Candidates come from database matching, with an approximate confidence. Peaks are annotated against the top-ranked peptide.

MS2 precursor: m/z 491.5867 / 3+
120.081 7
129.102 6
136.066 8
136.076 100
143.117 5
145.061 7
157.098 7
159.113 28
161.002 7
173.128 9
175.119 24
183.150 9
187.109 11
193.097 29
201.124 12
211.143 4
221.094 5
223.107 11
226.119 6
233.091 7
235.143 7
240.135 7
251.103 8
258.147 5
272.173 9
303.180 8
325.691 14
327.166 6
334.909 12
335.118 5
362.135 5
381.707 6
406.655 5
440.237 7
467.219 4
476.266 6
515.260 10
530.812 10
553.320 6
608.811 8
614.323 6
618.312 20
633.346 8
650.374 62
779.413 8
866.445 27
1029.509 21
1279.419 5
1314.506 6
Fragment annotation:
175.119 → y1+ +R
303.180 → y2+ +Q
440.237 → y3+ +H
553.320 → y4+ +I
650.374 → y5+ +P
325.691 → y5++
779.413 → y6+ +E
866.445 → y7+ +S
1029.509 → y8+ +Y
515.260 → y8++
145.061 → b2+ +GS
258.147 → b3+ +L
633.346 → y5-NH3+
240.135 → b3-H2O+
327.166 → b4-H2O+
159.113 → int SV-CO
173.128 → int SL-CO
183.150 → int PI-CO
187.109 → int SV
201.124 → int SL
211.143 → int PI
223.107 → int YS-CO
233.091 → int YS-H2O
251.103 → int YS
476.266 → int PIHQ
136.076 → imm Y
Potential peptides:
- GSLSVYSEPIHQR, probability 0.99
Explained intensity: 69%
Protein: Pyruvate kinase (PTSG_00497, F2TWM6)
Residues: 30-42
Organism: Salpingoeca rosetta
Stretches of unproven order: G1-S2, S4-V5

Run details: The digesting enzyme was trypsin.